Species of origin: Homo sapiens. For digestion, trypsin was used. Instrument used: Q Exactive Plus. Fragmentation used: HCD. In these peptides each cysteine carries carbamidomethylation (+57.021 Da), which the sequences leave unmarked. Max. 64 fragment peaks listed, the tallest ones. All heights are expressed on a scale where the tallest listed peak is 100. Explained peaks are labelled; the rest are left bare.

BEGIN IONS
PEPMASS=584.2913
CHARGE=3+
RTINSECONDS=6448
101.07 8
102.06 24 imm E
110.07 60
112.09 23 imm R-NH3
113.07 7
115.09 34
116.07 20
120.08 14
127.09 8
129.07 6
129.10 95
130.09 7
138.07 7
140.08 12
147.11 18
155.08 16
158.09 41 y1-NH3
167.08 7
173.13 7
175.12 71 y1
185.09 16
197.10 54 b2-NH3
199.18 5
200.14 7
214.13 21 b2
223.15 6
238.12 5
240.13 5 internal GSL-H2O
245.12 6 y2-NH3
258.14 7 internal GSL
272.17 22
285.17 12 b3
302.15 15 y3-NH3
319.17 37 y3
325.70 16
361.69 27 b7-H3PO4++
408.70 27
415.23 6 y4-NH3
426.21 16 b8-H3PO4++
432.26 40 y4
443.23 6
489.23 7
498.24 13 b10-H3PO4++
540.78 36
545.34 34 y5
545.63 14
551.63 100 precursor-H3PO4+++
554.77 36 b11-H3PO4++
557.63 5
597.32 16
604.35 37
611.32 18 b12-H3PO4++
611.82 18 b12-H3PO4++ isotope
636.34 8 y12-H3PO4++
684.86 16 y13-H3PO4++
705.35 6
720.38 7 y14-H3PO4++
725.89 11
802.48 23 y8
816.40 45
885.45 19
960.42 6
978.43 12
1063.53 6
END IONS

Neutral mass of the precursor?
Neutral mass: 1749.852 Da; formula: (m/z − 1.00728) × 3.

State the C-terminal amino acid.
R, that is, arginine.

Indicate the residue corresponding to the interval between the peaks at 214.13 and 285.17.
Gap: 71.04 | Match: alanine (A) | Residue mass: 71.04

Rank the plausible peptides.
#1 GRAPS(+79.97)RDEGSLLLGSR (prob. 0.99)